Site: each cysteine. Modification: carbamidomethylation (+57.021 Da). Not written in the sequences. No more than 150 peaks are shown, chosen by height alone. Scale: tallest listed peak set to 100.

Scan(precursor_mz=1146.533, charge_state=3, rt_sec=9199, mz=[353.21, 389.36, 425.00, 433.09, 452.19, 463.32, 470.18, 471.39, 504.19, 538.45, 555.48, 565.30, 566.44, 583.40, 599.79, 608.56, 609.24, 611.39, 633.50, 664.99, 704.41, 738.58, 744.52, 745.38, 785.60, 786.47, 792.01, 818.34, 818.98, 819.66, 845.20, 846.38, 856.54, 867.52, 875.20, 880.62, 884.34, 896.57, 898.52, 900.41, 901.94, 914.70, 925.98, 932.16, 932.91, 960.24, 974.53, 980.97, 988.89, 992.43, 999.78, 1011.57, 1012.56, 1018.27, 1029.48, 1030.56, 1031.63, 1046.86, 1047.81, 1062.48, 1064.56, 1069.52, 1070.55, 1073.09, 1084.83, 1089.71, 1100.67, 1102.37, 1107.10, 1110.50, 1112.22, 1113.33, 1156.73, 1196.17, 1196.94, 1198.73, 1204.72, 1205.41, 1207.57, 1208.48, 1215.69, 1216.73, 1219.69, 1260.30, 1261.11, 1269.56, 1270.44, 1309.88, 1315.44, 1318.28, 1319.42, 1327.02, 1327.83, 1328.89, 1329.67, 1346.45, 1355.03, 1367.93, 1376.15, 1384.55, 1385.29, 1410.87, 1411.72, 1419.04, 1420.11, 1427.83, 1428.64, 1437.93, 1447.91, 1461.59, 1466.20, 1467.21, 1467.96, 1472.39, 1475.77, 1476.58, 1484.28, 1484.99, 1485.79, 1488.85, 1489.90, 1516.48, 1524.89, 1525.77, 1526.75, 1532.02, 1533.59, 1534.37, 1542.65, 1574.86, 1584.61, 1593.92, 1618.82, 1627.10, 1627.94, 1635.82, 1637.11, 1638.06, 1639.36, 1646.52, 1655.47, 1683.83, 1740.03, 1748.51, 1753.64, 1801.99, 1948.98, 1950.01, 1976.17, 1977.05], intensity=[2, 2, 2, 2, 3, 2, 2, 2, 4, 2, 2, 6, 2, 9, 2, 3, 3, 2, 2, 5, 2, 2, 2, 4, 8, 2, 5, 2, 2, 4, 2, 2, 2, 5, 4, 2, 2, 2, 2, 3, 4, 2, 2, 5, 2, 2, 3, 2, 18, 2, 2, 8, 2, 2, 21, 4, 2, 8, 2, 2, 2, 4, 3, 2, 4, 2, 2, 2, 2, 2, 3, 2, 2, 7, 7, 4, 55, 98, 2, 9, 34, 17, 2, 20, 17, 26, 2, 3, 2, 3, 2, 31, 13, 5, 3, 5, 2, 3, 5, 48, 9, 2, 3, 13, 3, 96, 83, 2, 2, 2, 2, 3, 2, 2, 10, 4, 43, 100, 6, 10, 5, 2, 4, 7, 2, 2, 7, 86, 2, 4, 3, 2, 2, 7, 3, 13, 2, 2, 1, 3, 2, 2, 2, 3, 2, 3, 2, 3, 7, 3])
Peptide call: SPSVVISDDEPGYDLN[Deamidated]LFCIPNHYAEDLEK
Estimated confidence: 85%
Other contenders: SPSVVISDDEPGYDLNLFCIPN[Deamidated]HYAEDLEK - 10%
Calculated mass: 3436.5657 Da | Share of listed intensity explained: 56% | Cleavages seen: 15 of 29 | Protein's organism: Bos taurus | Observed mass: 3436.577 Da | Order not shown by the fragments: S1-V4, G12-D14, L15-L17, C19-I20, P21-H23, E26-K30
Marked peaks (top candidate):
633.50 → y5
704.41 → y6
867.52 → y7
1215.69 → y10
1488.85 → y12
1635.82 → y13
988.89 → y16(2+)
1156.73 → y19(2+)
1205.41 → y20(2+)
1269.56 → y21(2+)
1327.02 → y22(2+)
1384.55 → y23(2+)
1427.83 → y24(2+)
1484.99 → y25(2+)
1534.37 → y26(2+)
583.40 → b6
785.60 → b8
900.41 → b9
1029.48 → b10
901.94 → b17(2+)
1950.01 → b18
1419.04 → y24-18(2+)
1475.77 → y25-18(2+)
1011.57 → b10-18
1208.48 → b22-18(2+)
1046.86 → y17(2+) or b19-18(2+)
786.47 → b8 13C
1012.56 → b10-18 13C
1030.56 → b10 13C
1216.73 → y10 13C
1489.90 → y12 13C

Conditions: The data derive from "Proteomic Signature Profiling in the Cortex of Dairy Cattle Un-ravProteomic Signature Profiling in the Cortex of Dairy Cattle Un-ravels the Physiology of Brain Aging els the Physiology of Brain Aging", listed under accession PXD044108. Sampled organism(s): Bos taurus. Experimental condition: material: brain cortex; health: healthy; treatment: aged (16-24 years). Cleavage enzyme: trypsin. For these measurements the instrument was LTQ Orbitrap and fragmentation was done by CID. Fragment tolerance: 0.5 m/z.